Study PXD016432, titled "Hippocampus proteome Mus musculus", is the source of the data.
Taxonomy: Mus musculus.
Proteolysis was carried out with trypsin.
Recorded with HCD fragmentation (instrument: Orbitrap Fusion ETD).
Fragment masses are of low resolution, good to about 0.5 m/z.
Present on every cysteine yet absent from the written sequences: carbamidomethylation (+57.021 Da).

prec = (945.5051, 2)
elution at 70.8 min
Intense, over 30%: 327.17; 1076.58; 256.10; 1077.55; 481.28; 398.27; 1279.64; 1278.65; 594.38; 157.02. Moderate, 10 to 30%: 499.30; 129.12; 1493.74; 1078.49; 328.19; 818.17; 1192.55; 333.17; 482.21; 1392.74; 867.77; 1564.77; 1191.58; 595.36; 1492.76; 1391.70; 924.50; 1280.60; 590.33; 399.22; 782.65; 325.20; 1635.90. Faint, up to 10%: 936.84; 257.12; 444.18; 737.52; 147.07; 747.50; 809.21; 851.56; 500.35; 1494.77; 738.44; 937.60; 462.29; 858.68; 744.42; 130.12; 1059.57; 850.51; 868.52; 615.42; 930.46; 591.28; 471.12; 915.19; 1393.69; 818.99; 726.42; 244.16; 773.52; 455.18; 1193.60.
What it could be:
1. (+43.01)-IVAATLSDPELFKEWK [0.90]
Molecular formula: C88H136N20O26 | Calculated mass: 1888.9935 Da | Precursor mass error: +1.2 ppm | Share of listed intensity explained: 63% | Bonds covered: 14 of 15 | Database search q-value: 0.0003 | Protein match: Aspartate aminotransferase, cytoplasmic (Got1, P05201) | Organism: Mus musculus | Order taken from the database: P9-E10
Assignments:
- a1 or y1-H2O, 129.12
- y1, 147.07
- b1, 157.02
- b2, 256.10
- b3, 327.17
- y2, 333.17
- b4, 398.27
- b4 M+1, 399.22
- y3-H2O, 444.18
- y3, 462.29
- b5-H2O, 481.28
- b5-H2O M+1, 482.21
- b5, 499.30
- b5 M+1, 500.35
- y4, 590.33
- y4 M+1, 591.28
- b6-H2O, 594.38
- b6-H2O M+1, 595.36
- y5, 737.52
- y13-H2O++, 773.52
- y13++, 782.65
- y14++, 818.17
- y6, 850.51
- y15-H2O++, 858.68
- y15++, 867.77
- y8-NH3, 1059.57
- y8, 1076.58
- y9, 1191.58
- y10, 1278.65
- y11, 1391.70
- y12, 1492.76